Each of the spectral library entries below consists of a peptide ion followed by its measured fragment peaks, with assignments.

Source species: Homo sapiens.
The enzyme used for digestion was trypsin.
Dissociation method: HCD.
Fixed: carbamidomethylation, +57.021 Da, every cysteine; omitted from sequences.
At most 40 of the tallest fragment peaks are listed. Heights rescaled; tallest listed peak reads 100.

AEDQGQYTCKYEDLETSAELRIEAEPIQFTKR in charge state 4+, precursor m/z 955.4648
(129.102; 37)
(136.076; 21) Y immonium
(155.082; 14)
(173.093; 47) a2+
(175.119; 39) y1+
(183.149; 14)
(201.087; 35) b2+
(244.094; 29) int(DQ)
(289.133; 19) int(CK)
(316.115; 21) b3+
(401.182; 14)
(445.268; 14) y7++
(538.325; 13)
(589.284; 22)
(655.404; 14)
(679.390; 17) y5+
(800.961; 21) y13++
(801.375; 28)
(889.525; 31) y7+
(901.009; 17) y15++
(923.984; 15)
(927.491; 20)
(944.516; 40) y16++
(964.442; 34)
(995.043; 100) y17++
(1059.565; 64) y18++
(1077.524; 52)
(1116.109; 22) y19++
(1116.614; 38) y19++ iso1
(1125.895; 14) y28+++
(1163.248; 13)
(1173.618; 37) y20++
(1176.600; 14)
(1207.249; 23)
(1238.144; 35) y21++
(1263.620; 61)
(1319.676; 39) y22++
(1376.713; 14)
(1406.748; 15)
(1463.741; 26) y24++
Probability correct: 0.99

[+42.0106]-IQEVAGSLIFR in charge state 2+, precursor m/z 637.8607
(120.081; 5) F immonium
(128.107; 20) a1+
(129.102; 3)
(155.118; 4)
(156.102; 23) b1+
(173.129; 3)
(175.119; 11) y1+
(177.103; 3)
(221.129; 2)
(230.114; 3) int(QE-CO)
(240.099; 9) int(QE-H2O)
(241.082; 11)
(258.109; 55) int(QE)
(274.188; 9)
(276.135; 2)
(284.161; 48) b2+
(305.162; 3) y2-NH3+
(322.188; 22) y2+
(339.168; 6) int(QEV-H2O)
(340.149; 10)
(357.178; 19) int(QEV)
(413.204; 58) b3+
(435.273; 15) y3+
(440.260; 1)
(484.280; 3) a4+
(512.274; 27) b4+
(537.313; 8)
(548.358; 11) y4+
(551.306; 12) y10-H2O++
(583.308; 8) b5+
(635.389; 10) y5+
(640.331; 3) b6+
(692.411; 63) y6+
(709.356; 3) b7-H2O+
(745.439; 3) y7-H2O+
(746.425; 2) y7-NH3+
(763.448; 100) y7+
(862.517; 43) y8+
(991.559; 35) y9+
(1119.615; 5) y10+
Probability correct: 0.99